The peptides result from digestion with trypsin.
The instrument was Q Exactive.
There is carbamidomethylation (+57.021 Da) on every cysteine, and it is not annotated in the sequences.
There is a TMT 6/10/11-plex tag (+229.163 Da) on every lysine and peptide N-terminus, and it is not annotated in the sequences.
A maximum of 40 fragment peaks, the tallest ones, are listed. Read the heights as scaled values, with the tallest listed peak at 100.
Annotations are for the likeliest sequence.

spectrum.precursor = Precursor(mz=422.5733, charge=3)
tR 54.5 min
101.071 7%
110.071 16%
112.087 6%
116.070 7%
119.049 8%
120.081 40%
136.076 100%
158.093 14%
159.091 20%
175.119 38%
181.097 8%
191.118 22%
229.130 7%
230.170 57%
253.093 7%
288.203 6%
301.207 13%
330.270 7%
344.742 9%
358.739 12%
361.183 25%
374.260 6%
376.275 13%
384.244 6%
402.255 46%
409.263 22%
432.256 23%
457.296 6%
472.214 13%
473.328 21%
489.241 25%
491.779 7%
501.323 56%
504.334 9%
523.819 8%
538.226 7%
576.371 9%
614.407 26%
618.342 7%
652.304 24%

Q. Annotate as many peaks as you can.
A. {"175.12": "y1+", "361.18": "y3+", "181.10": "y3++", "489.24": "y4+", "652.30": "y5+", "301.21": "b1+", "402.26": "b2+", "501.32": "b3+", "614.41": "b4+", "158.09": "y1-NH3+", "472.21": "y4-NH3+", "384.24": "b2-H2O+", "374.26": "a2+", "473.33": "a3+", "101.07": "immonium Q", "112.09": "immonium R-NH3", "136.08": "immonium Y", "230.17": "whole tag"}

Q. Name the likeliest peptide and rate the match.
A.
- ATVLYQGER, 99%

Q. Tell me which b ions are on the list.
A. b1, b2, b3 and b4.

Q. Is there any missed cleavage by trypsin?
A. No.

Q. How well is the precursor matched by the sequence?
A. Compared with the calculated m/z (422.5732), the error amounts to +0.2 ppm.

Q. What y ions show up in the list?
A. y1, y3, y4 and y5.